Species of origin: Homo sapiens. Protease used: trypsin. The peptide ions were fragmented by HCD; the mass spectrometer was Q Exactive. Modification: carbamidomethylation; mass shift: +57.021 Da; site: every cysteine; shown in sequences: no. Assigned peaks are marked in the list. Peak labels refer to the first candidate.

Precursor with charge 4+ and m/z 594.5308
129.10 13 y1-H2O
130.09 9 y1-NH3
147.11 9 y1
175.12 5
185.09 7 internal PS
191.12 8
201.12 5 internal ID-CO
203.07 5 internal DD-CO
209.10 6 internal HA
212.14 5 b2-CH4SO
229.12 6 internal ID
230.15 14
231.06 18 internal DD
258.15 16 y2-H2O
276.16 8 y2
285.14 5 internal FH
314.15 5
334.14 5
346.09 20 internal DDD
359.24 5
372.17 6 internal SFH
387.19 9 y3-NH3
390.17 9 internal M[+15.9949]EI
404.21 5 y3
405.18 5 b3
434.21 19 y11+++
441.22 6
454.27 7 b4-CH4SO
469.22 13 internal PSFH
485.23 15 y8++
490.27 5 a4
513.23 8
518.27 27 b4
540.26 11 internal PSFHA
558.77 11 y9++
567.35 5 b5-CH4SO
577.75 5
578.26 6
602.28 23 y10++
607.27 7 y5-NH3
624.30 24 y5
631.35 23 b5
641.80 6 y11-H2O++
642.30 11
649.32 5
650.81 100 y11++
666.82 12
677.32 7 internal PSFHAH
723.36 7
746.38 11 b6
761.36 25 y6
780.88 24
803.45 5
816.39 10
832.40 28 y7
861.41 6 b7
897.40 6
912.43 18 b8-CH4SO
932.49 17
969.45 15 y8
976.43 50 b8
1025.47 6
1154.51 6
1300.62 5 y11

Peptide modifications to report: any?
Yes, it bears oxidation on M2.

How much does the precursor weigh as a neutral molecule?
It comes to 2374.094 Da, via (m/z − 1.00728) × 4.

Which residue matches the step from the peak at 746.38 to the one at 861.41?
Subtraction gives 115.03, which matches the residue mass of aspartate (D) (115.03).

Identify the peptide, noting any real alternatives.
1. KM[+15.9949]EIIDDDVPSFHAHGYQEK	near certain, 99%

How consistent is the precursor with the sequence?
The calculated m/z equals 594.5298; accordingly, the error equals +1.7 ppm.

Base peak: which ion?
You are looking at y11++ at m/z 650.81, which corresponds to the last 11 residues (PSFHAHGYQEK), charge 2+.